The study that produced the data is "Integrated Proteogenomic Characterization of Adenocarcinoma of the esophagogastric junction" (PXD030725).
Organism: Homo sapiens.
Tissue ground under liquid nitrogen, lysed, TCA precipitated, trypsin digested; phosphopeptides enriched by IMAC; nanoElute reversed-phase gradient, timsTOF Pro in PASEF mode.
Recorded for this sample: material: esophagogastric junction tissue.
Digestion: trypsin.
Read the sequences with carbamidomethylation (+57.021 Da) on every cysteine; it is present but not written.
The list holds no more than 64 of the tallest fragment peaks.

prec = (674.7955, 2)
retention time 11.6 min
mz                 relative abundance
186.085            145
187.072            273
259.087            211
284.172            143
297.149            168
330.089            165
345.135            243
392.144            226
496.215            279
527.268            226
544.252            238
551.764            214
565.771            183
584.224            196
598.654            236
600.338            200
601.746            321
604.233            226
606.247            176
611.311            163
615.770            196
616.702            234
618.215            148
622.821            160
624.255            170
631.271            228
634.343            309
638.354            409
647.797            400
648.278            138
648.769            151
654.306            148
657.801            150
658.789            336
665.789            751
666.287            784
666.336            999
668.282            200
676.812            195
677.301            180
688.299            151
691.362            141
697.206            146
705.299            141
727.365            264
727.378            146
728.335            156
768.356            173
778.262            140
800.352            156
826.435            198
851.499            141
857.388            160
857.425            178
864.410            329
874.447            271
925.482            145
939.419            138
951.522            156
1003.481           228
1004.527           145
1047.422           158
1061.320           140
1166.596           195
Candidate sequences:
- QGCEFENTVHK (99%)
Elemental formula: C56H85N17O20S
Theoretical neutral mass: 1347.5877 Da
Precursor error: -8.4 ppm
Bond coverage: 6 of 10
From protein: C-X-C chemokine receptor type 4 (CXCR4, P61073)
Organism: Homo sapiens
Order not shown by the fragments: Q1-G2, E6-V9
Marked peaks:
y2: 284.172
y6: 727.378
y7: 874.447
y8: 1003.481
b2: 186.085
b10^2+: 601.746
y7-NH3: 857.425
b9-H2O: 1047.422
prec-H2O^2+: 665.789
prec-NH3^2+: 666.287